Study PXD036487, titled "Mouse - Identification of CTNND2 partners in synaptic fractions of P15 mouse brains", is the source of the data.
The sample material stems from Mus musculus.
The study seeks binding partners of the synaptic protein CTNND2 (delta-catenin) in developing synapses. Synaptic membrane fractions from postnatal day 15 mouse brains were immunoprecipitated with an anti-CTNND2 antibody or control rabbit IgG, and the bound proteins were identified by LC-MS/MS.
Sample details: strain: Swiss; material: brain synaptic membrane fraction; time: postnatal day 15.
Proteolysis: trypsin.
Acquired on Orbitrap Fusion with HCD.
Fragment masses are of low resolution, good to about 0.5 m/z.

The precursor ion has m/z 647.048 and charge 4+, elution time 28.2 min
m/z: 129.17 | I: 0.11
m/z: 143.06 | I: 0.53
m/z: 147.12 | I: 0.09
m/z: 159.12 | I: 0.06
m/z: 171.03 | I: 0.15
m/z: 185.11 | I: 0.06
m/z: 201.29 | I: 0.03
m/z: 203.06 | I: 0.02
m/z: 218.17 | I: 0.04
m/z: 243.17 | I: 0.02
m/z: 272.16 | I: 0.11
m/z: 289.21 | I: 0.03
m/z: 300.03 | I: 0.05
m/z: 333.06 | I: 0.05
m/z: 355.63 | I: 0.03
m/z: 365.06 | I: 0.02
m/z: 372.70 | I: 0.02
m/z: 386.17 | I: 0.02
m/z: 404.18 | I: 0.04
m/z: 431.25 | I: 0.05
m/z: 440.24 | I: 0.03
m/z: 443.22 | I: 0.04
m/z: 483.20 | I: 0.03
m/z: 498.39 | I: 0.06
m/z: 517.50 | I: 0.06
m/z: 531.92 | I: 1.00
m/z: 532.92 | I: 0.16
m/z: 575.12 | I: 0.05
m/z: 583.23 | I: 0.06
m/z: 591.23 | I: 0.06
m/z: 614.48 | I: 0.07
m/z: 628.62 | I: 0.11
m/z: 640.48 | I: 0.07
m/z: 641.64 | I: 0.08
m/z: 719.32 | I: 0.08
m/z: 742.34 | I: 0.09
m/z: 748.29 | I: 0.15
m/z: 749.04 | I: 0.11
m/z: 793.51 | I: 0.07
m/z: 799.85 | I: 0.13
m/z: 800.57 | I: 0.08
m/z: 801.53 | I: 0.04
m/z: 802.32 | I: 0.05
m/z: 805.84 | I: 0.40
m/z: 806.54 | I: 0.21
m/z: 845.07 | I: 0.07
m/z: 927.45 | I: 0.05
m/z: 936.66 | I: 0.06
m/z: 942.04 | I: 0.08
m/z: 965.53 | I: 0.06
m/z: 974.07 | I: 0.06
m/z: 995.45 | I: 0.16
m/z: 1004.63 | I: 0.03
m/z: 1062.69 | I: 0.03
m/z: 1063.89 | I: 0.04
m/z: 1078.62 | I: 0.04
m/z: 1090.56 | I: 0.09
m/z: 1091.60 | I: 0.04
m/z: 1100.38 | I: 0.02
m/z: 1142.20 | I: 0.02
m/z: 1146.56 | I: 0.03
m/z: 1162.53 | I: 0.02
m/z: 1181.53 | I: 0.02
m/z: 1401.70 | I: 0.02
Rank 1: GLGDSGSEGHSSLSSHSNSEELAAAAK
Estimated confidence: 99%
Mods: none; Elemental formula: C103H165N33O45; Protein: Disabled homolog 2-interacting protein (Dab2ip, Q3UHC7); Organism: Mus musculus; Observed mass: 2584.163 Da; Residues the ladder does not order: G1-L2, G3-E8, G9-H10, S11-L13, S17-S19, E20-L22
Ions assigned: [(143.06, "a2+"), (805.84, "y25+++"), (171.03, "b2+"), (748.29, "b16++"), (799.85, "y25-H2O+++"), (272.16, "y3-NH3+"), (129.17, "y1-H2O+"), (628.62, "y19+++"), (147.12, "y1+"), (1090.56, "y11+"), (742.34, "b9-H2O+"), (719.32, "b22+++ or y22+++"), (942.04, "y19++"), (614.48, "y12++"), (845.07, "y17++"), (431.25, "y5+"), (802.32, "y8+"), (1091.60, "y11+ M+1"), (218.17, "y2+"), (289.21, "y3+"), (1401.70, "y14+")]